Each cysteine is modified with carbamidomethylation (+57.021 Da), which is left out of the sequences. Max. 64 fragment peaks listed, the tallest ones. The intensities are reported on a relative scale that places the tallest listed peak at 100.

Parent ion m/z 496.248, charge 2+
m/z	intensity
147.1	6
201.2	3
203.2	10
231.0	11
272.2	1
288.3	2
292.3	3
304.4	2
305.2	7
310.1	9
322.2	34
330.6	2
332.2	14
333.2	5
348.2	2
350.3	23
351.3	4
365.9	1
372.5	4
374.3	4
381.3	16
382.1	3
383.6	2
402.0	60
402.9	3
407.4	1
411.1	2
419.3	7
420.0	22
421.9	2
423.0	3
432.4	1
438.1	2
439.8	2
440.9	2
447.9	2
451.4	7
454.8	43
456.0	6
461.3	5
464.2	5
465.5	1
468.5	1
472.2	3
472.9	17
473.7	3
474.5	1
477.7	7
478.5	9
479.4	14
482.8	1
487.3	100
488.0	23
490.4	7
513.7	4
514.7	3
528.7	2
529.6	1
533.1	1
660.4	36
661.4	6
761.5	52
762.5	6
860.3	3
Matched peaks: 147.1: y1 | 201.2: y2-NH3 | 203.2: a2 | 231.0: b2 | 288.3: y3-NH3 | 305.2: y3 | 332.2: b3 | 381.3: y8^2+ | 419.3: y4 | 487.3: p-H2O^2+ | 660.4: y7 | 661.4: y7 isotope | 761.5: y8 | 762.5: y8 isotope
First choice: MVTPGSNSAK 98%
Mods: none | Molecular formula: C40H70N12O15S | Theoretical neutral mass: 990.4804 Da | Precursor neutral mass: 990.481 Da | Termini: one end was not made by the enzyme | Order not fixed by the main ion series: M1-V2, P4-S6, S8-A9

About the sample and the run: Sample details: organism: Glycine max (soybean). Digestion protease: trypsin. Recorded on LTQ Orbitrap. Fragment tolerance: 0.5 m/z.